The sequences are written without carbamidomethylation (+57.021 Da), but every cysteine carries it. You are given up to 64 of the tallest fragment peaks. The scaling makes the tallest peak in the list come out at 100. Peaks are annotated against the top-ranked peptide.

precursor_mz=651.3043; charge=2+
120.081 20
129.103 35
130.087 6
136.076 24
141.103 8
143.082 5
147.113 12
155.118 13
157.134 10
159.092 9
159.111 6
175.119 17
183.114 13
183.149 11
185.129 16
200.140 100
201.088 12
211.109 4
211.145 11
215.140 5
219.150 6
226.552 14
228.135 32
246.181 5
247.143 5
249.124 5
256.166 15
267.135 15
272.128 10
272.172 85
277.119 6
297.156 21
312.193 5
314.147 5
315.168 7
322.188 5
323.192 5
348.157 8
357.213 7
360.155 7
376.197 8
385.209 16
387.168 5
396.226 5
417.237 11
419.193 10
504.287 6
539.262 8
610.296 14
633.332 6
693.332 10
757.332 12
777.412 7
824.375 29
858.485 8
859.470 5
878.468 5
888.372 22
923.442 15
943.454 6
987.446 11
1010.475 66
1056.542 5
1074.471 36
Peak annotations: immonium Y at 136.08, y1 at 175.12, a2 at 200.14, b2-NH3 at 211.11, b2 at 228.14, b3-H2O at 297.16, b3 at 315.17, y3 at 376.20, b4-H2O at 396.23, y4 at 539.26, y5 at 610.30, y6-CH4SO at 693.33, y6 at 757.33, y7-CH4SO at 824.38, y7 at 888.37, y8-CH4SO at 923.44, y8 at 987.45, y9-CH4SO at 1010.48, y9 at 1074.47
Top hit: NISVMM[Oxidation]AYSNR, high
Formula: C53H88N16O18S2; Monoisotopic mass: 1300.5904 Da; Precursor error: +2.8 ppm; Matched intensity: 47%; Protein: Glucose-6-phosphate isomerase (pgi, H9UDI4); Observed mass: 1300.594 Da; Residues whose order the peaks leave open: N1-I2, S9-N10

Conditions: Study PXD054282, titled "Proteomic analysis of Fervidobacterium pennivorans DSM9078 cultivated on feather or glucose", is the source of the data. The biological source of the sample is Fervidobacterium pennivorans DSM 9078. Sample details: strain: DSM 9078; genome: CP003260. Proteins were digested with trypsin. MS used: Orbitrap Exploris 480.